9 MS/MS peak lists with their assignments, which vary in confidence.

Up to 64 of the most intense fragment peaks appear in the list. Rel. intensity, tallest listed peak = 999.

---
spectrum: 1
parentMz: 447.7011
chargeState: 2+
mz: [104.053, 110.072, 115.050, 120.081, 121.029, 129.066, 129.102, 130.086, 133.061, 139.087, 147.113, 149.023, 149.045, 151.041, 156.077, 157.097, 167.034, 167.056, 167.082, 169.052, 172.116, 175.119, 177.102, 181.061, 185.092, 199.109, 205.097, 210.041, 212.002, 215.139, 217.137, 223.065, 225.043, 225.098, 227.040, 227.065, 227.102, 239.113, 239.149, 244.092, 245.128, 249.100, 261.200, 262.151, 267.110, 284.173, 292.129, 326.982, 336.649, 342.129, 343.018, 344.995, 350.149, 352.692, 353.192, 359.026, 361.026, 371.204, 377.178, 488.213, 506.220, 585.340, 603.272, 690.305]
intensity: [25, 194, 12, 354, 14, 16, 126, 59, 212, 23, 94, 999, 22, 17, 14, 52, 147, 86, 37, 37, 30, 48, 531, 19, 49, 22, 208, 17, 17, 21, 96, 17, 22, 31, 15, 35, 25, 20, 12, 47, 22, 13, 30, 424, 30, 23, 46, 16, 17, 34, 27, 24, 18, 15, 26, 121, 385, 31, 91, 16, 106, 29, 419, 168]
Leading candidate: GFSPEDSR
Match confidence: secure, 99%
Runners-up: none in contention
PTMs: none; Formula: C37H55N11O15; Precursor error: -0.3 ppm; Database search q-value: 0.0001; Taxon: Bacillus subtilis; Precursor neutral mass: 893.388 Da
Assignments: a2 (177.102), y2 (262.151), y5 (603.272), immonium F (120.081), b2 (205.097), y6 (690.305), y4 (506.220), y3 (377.178), int SP-CO (157.097), int SP (185.092), y1 (175.119), b3 (292.129), int SP-H2O (167.082), int PED (342.129), int PE (227.102), int PE-CO (199.109), y6-H2O++ (336.649), y4-H2O (488.213)

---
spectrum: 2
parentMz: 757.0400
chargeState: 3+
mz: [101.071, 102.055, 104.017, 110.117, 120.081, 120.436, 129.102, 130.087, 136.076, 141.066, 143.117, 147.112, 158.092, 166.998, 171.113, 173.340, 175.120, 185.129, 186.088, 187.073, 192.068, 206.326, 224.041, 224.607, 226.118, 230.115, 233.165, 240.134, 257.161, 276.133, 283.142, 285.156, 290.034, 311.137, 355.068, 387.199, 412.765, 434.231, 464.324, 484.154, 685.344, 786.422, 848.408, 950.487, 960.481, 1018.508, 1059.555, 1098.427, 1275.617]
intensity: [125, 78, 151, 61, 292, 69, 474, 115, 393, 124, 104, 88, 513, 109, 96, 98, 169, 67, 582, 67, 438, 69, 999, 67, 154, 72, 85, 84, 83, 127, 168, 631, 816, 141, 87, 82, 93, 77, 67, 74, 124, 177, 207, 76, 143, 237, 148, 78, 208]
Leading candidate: NAVYFQTAVDAAAVYHNASTR
Match confidence: probable, 90%
Runners-up: none in contention
PTMs: none; Formula: C100H149N29O32; Precursor error: +2.6 ppm; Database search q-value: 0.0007; Taxon: Bacillus subtilis; Precursor neutral mass: 2268.098 Da
Assignments: b3 (285.156), b2 (186.088), a2 (158.092), immonium Y (136.076), immonium F (120.081), y9 (1018.508), y12 (1275.617), y7 (848.408), y1 (175.120), immonium Q (101.071), y6 (685.344), a3 (257.161), y4 (434.231)

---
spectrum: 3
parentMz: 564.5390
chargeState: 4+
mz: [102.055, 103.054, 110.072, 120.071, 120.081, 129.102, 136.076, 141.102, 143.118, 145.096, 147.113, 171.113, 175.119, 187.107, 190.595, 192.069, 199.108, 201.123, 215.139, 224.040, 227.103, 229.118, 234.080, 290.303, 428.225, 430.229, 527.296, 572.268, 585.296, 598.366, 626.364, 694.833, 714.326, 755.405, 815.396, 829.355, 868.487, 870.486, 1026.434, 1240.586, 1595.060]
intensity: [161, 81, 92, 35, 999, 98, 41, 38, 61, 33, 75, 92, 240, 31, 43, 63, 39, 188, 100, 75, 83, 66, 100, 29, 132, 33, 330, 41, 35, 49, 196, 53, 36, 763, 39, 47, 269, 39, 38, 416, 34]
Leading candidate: VRGDVVEIFPASRDEHC[+71.0371]VR
Match confidence: probable, 90%
Runners-up: none in contention
Taxon: Bacillus subtilis; Precursor neutral mass: 2254.127 Da
Assignments: b2-NH3++ (120.081), b7 (755.405), y10 (1240.586), b5 (527.296), b8 (868.487), y1 (175.119), b6 (626.364), int VE-CO (201.123), immonium E (102.055), b4 (428.225), immonium H (110.072), int VE (229.118), a6 (598.366), y6 (829.355), y9++ (572.268), y13++ (815.396), y5 (714.326), y4 (585.296)

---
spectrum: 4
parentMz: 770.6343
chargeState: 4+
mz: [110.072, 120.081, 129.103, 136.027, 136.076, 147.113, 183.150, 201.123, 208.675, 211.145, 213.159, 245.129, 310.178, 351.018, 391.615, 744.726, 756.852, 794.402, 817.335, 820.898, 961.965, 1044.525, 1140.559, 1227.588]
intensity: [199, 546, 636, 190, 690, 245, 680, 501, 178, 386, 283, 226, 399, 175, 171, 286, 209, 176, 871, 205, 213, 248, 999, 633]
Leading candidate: HVGGHSYGSIYSGPIGAVLSPLLGGYDDYK
Match confidence: uncertain, 60%
Runners-up: none in contention
Precursor neutral mass: 3078.508 Da
Assignments: y10 (1140.559), y7 (817.335), immonium Y (136.076), int PI-CO (183.150), y1-H2O (129.103), y11 (1227.588), int SI (201.123), y2 (310.178), int PI (211.145), int VL (213.159), y1 (147.113), b17++ (820.898), immonium H (110.072)

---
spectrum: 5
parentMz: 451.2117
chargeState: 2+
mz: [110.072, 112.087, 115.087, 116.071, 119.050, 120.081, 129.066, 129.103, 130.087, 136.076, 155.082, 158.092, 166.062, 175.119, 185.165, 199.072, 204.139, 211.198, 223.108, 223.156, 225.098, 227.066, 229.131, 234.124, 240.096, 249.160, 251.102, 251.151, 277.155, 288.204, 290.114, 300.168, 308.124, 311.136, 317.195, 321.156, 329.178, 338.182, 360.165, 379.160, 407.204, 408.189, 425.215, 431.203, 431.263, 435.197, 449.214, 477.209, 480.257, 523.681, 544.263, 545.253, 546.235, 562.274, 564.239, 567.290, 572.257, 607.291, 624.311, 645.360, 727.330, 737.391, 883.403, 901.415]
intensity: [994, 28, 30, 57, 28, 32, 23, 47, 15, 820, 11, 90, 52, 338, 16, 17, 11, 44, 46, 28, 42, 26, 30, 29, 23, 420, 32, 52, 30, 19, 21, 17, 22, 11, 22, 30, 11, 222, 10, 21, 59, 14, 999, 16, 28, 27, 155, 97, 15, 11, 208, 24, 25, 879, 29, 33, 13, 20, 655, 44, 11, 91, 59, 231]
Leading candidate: [-17.0265]-QDIHSYR
Match confidence: secure, 99%
Runners-up: none in contention
PTMs: cyclisation to pyroglutamate on the N-terminus; Formula: C39H56N12O13; Precursor error: -0.1 ppm; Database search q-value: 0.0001; Taxon: Bacillus subtilis; Precursor neutral mass: 900.409 Da
Assignments: y3 (425.215), immonium H (110.072), y4 (562.274), immonium Y (136.076), y1 (175.119), precursor (901.415), y2 (338.182), y4-H2O (544.263), a4 (449.214), b4 (477.209), y1-NH3 (158.092), y3-H2O (407.204), int IH (251.151), int SY-CO (223.108), int HS (225.098), int SY (251.102), y2-NH3 (321.156), b5 (564.239), int IH-CO (223.156), immonium R-NH3 (112.087), b2 (227.066), b5-H2O (546.235), y4-NH3 (545.253), a2 (199.072), y3-NH3 (408.189), y5-H2O++ (329.178)

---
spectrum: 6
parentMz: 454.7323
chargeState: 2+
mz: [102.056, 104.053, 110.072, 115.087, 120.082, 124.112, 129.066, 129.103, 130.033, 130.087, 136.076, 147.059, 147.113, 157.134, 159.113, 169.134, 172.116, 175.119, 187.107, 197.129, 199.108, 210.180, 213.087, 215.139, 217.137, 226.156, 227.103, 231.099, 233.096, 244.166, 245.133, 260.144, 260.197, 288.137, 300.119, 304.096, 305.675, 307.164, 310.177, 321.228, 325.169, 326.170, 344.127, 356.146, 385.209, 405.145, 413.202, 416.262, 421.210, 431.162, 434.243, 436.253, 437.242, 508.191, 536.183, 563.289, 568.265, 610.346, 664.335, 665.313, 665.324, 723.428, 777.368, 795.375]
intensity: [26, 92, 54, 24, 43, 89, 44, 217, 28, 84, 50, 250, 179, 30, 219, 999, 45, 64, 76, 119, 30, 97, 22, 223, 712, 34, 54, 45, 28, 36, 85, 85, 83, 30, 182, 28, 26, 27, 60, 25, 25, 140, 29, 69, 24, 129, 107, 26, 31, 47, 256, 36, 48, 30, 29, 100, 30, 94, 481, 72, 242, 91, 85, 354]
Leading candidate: IMTEC[+71.0371]IK
Match confidence: probable, 90%
Runners-up: none in contention
Taxon: Bacillus subtilis; Precursor neutral mass: 907.450 Da
Assignments: a2 (217.137), y5 (664.335), y6 (795.375), y3 (434.243), y1-H2O (129.103), y1 (147.113), int TEC[+71.0371] (405.145), y4 (563.289), immonium M (104.053), b2 (245.133), y6-H2O (777.368), y1-NH3 (130.087), y2 (260.197), int MTEC[+71.0371] (536.183), immonium E (102.056)

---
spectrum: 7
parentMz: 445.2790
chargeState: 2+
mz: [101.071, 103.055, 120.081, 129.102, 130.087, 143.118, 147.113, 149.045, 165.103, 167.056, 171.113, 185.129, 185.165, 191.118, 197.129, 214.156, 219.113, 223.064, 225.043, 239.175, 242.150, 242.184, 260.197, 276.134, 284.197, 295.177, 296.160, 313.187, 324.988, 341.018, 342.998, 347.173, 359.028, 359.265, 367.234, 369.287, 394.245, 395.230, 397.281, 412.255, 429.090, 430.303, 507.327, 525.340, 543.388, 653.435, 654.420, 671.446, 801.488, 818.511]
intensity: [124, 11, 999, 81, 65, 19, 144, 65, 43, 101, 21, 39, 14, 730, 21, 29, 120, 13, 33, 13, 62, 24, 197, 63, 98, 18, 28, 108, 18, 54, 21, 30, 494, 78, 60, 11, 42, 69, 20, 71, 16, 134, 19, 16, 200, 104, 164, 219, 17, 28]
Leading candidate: AFQLAVLK
Match confidence: secure, 99%
Runners-up: none in contention
PTMs: none; Formula: C43H72N10O10; Precursor error: +0.2 ppm; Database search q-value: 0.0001; Taxon: Bacillus subtilis; Precursor neutral mass: 888.543 Da
Assignments: immonium F (120.081), a2 (191.118), y6 (671.446), y5 (543.388), y2 (260.197), y6-NH3 (654.420), y1 (147.113), y4 (430.303), immonium Q (101.071), b2 (219.113), int QLA (313.187), int LAV (284.197), y1-H2O (129.102), y3 (359.265), int QLAV (412.255), y1-NH3 (130.087), int FQ (276.134), int QL (242.150), int LA (185.129), b3 (347.173), int QL-CO (214.156), y7 (818.511), int AV (171.113), int LAVL (397.281), int AV-CO (143.118), y7-NH3 (801.488)

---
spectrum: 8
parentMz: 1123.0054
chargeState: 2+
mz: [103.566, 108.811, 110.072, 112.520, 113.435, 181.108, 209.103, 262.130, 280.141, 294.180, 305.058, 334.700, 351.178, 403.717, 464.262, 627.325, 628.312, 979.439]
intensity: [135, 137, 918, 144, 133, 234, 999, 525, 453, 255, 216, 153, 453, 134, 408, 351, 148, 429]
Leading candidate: HAAALYGGTYSC[+71.0371]PASWDEFK
Match confidence: probable, 90%
Runners-up: none in contention
Taxon: Bacillus subtilis; Precursor neutral mass: 2243.996 Da
Assignments: b2 (209.103), immonium H (110.072), b3-H2O (262.130), b4 (351.178), b3 (280.141), b5 (464.262), b6 (627.325), y2 (294.180), a2 (181.108)

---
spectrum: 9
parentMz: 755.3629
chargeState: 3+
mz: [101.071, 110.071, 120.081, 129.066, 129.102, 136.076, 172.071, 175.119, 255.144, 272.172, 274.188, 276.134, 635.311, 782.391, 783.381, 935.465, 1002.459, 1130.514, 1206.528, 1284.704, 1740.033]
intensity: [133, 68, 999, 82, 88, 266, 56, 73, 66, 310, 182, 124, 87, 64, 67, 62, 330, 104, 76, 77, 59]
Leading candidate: QAVQDGFQLFQGYFFSEPR
Match confidence: probable, 90%
Runners-up: none in contention
PTMs: none; Formula: C106H146N26O30; Precursor error: -1.3 ppm; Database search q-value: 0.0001; Taxon: Bacillus subtilis; Precursor neutral mass: 2263.067 Da
Assignments: immonium F (120.081), y8 (1002.459), y2 (272.172), immonium Y (136.076), a1 (101.071), int FQ (276.134), y9 (1130.514), y5 (635.311), y1 (175.119), y2-NH3 (255.144), y6 (782.391)

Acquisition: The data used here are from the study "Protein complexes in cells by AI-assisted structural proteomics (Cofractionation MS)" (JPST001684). Sample: Bacillus subtilis subsp. subtilis str. 168. Cleavage enzyme: trypsin. For these measurements the instrument was Q Exactive.